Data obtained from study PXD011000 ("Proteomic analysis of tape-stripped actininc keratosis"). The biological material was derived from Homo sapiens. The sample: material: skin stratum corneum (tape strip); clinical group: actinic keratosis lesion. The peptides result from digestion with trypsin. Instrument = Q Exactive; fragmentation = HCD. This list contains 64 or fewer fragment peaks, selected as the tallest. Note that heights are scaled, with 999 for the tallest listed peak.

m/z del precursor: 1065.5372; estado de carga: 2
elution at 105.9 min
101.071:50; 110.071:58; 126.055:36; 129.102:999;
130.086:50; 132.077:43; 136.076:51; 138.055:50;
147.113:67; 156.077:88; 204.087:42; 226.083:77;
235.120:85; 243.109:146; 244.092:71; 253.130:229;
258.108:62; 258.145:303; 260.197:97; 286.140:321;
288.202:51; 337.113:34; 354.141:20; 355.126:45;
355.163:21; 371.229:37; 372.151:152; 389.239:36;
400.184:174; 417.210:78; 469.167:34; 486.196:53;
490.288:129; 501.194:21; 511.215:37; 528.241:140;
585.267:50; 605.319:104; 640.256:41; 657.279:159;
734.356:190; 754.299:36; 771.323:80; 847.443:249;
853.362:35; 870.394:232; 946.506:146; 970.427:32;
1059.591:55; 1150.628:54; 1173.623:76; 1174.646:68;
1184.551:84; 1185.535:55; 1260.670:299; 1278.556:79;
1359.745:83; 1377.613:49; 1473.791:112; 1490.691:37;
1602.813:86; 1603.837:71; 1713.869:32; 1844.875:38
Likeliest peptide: [Carbamidomethyl]-VENQENVSNLVIEDTELK
Confidence: uncertain
Other contenders: VE[Carbamidomethyl]NQENVSNLVIEDTELK (outside chance)
Peak labels under the best match:
- 101.071: Imm-Q
- 129.102: a1
- 130.086: y1-NH3
- 147.113: y1
- 226.083: int(EN-H2O)
- 243.109: int(NQ)
- 244.092: int(EN)
- 258.108: int(QE)
- 258.145: a2
- 260.197: y2
- 286.140: b2
- 354.141: int(ENQ-H2O)
- 371.229: y3-H2O
- 372.151: int(ENQ)
- 389.239: y3
- 400.184: b3
- 486.196: int(NQEN)
- 490.288: y4
- 501.194: int(ENQE)
- 511.215: b4-NH3
- 528.241: b4
- 605.319: y5
- 640.256: b5-NH3
- 657.279: b5
- 734.356: y6
- 754.299: b6-NH3
- 771.323: b6
- 847.443: y7
- 853.362: b7-NH3
- 870.394: b7
- 946.506: y8
- 1059.591: y9
- 1173.623: y10
- 1184.551: b10
- 1260.670: y11
- 1359.745: y12
- 1473.791: y13
- 1602.813: y14
- 1713.869: y15-NH3